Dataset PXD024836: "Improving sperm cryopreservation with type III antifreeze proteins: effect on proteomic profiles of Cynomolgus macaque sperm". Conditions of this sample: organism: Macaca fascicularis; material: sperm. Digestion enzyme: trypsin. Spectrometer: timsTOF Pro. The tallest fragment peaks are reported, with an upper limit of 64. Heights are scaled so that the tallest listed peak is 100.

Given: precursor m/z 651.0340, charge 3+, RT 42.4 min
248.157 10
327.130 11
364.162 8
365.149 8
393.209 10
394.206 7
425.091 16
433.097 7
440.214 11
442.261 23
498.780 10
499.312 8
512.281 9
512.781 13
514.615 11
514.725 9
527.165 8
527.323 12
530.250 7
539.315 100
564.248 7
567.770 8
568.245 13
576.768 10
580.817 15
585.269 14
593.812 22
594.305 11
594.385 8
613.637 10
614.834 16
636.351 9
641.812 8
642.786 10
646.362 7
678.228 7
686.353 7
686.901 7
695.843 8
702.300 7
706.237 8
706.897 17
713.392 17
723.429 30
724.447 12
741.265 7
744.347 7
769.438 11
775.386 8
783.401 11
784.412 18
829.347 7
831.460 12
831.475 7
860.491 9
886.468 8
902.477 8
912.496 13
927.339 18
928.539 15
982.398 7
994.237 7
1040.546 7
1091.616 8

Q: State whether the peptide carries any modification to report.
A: No reportable modification.

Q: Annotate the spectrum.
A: 248.16: y_2 +TK; 442.26: y_4 +PP; 539.32: y_5 +P; 928.54: y_8 +YLI; 1091.62: y_9 +Y; 614.83: y_10++ +H; 769.44: y_13++ +IPV; 527.32: b_5; 723.43: b_7 +PV; 860.49: b_8 +H; 512.28: b_9++ +Y; 593.81: b_10++ +Y; 706.90: b_12++ +LI; 393.21: internal PPPT; 440.21: internal YYL

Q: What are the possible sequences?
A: KADVIPVHYYLIPPPTK (99%)

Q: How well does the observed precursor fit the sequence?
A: The mass error is -9.1 ppm, as the calculated m/z is 651.0399.